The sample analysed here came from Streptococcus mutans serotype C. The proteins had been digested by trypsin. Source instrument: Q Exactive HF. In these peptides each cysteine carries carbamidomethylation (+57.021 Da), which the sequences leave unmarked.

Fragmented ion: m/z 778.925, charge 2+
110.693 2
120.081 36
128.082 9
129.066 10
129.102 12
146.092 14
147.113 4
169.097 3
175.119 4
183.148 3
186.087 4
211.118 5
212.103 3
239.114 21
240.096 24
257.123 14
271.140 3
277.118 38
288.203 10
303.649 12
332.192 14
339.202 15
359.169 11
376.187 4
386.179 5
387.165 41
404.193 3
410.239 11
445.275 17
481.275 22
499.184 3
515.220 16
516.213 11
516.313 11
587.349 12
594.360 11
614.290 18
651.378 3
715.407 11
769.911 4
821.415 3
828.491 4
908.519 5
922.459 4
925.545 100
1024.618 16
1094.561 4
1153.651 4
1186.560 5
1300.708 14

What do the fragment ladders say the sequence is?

Precursor record: m/z 778.925 | charge 2+ | neutral mass 1555.835 Da.

y-ion ladder, read starting at the C-terminus, from H2O plus a proton (19.018):
y1 147.113: +128.095 = K
y3 332.192: +185.079 = a gap, perhaps A + N, or G + Q
y4 445.275: +113.083 = L/I
y5 516.313: +71.038 = A
y6 587.349: +71.036 = A
y7 715.407: +128.058 = Q
y8 828.491: +113.084 = L/I
y9 925.545: +97.054 = P
y10 1024.618: +99.073 = V
y11 1153.651: +129.033 = E
y12 1300.708: +147.057 = F
Remaining mass between the last y ion and MH+: 256.13 = a gap, perhaps K + Q, or Q + Q

b-ion ladder, read starting at the N-terminus, from a single proton (1.007):
b2 257.123: +256.116 = a mass that would fit Q + Q
b3 404.193: +147.070 = F

So far the sequence reads [gap 256.116]FEVPLQAAL[gap 185.079]K, with masses in place of the unread parts. Each L may be isoleucine.

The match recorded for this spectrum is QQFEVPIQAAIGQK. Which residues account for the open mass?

- QQ: calculated 256.117, observed 256.116
- GQ: calculated 185.080, observed 185.079
The whole peptide comes to 1555.836 Da, against 1555.835 measured.

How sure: 0.99
Peak annotations: 120.081 (Imm-F); 129.102 (y1-H2O); 147.113 (y1); 186.087 (int GQ); 239.114 (b2-H2O); 240.096 (b2-NH3); 257.123 (b2); 271.140 (int QAA); 277.118 (int FE); 332.192 (y3); 339.202 (int PIQ); 376.187 (int FEV); 386.179 (b3-H2O); 387.165 (b3-NH3); 404.193 (b3); 410.239 (int PIQA); 445.275 (y4); 481.275 (int PIQAA); 515.220 (b4-H2O); 516.213 (b4-NH3); 516.313 (y5); 587.349 (y6); 594.360 (int PIQAAI); 614.290 (b5-H2O); 715.407 (y7); 769.911 (prec-H2O^2); 828.491 (y8); 908.519 (y9-NH3); 925.545 (y9); 1024.618 (y10); 1094.561 (b10-H2O); 1153.651 (y11); 1300.708 (y12)